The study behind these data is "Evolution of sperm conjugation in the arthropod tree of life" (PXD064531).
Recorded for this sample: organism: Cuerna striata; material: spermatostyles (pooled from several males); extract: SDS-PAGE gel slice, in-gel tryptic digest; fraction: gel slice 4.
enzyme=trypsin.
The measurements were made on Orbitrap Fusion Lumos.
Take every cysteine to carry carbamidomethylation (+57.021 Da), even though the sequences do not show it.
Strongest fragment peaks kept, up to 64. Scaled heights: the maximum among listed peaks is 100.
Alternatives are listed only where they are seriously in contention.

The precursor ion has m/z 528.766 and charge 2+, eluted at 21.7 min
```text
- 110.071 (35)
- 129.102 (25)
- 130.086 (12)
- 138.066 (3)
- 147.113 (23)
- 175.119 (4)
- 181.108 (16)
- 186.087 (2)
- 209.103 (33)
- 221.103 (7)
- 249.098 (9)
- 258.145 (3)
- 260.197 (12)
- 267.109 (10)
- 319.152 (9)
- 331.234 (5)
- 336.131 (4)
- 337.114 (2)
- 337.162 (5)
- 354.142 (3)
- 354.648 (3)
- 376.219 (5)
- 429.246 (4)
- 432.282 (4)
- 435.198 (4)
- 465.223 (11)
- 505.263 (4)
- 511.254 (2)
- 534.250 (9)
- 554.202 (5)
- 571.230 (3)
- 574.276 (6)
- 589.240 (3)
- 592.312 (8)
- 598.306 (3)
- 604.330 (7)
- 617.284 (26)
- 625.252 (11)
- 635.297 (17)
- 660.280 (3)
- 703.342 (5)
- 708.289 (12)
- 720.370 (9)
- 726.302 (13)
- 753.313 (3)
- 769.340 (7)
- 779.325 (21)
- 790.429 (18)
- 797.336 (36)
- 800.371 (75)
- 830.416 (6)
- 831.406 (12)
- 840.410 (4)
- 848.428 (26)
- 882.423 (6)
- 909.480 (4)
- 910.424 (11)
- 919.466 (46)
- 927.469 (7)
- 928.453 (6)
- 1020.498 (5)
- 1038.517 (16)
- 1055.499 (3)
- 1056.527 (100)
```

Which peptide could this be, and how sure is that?
HAQQCTALK
Reliability: very high, 99%
Close rivals: none

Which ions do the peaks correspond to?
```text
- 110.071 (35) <immonium H>
- 129.102 (25) <y1-H2O>
- 130.086 (12) <y1-NH3>
- 138.066 (3) <n/a>
- 147.113 (23) <y1>
- 175.119 (4) <n/a>
- 181.108 (16) <a2>
- 186.087 (2) <n/a>
- 209.103 (33) <b2>
- 221.103 (7) <n/a>
- 249.098 (9) <n/a>
- 258.145 (3) <n/a>
- 260.197 (12) <y2>
- 267.109 (10) <n/a>
- 319.152 (9) <b3-H2O>
- 331.234 (5) <y3>
- 336.131 (4) <n/a>
- 337.114 (2) <n/a>
- 337.162 (5) <b3>
- 354.142 (3) <n/a>
- 354.648 (3) <b6-H2O²⁺>
- 376.219 (5) <n/a>
- 429.246 (4) <n/a>
- 432.282 (4) <y4>
- 435.198 (4) <n/a>
- 465.223 (11) <b4>
- 505.263 (4) <n/a>
- 511.254 (2) <n/a>
- 534.250 (9) <n/a>
- 554.202 (5) <n/a>
- 571.230 (3) <n/a>
- 574.276 (6) <n/a>
- 589.240 (3) <n/a>
- 592.312 (8) <y5>
- 598.306 (3) <n/a>
- 604.330 (7) <n/a>
- 617.284 (26) <n/a>
- 625.252 (11) <b5>
- 635.297 (17) <n/a>
- 660.280 (3) <n/a>
- 703.342 (5) <y6-NH3>
- 708.289 (12) <b6-H2O>
- 720.370 (9) <y6>
- 726.302 (13) <b6>
- 753.313 (3) <n/a>
- 769.340 (7) <a7>
- 779.325 (21) <b7-H2O>
- 790.429 (18) <n/a>
- 797.336 (36) <b7>
- 800.371 (75) <n/a>
- 830.416 (6) <y7-H2O>
- 831.406 (12) <y7-NH3>
- 840.410 (4) <n/a>
- 848.428 (26) <y7>
- 882.423 (6) <a8>
- 909.480 (4) <n/a>
- 910.424 (11) <b8>
- 919.466 (46) <y8>
- 927.469 (7) <n/a>
- 928.453 (6) <n/a>
- 1020.498 (5) <n/a>
- 1038.517 (16) <n/a>
- 1055.499 (3) <n/a>
- 1056.527 (100) <p>
```

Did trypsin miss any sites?
No missed sites.

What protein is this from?
N-acetyltransferase domain-containing protein (g.21942, A0A1B6FGQ4, Cuerna arida), residues 75 to 83 (other genes whose proteins hold it: 1).

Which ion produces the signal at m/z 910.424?
The peak at m/z 910.424 is the ion b8, which here means the first 8 residues (HAQQCTAL), charge 1+.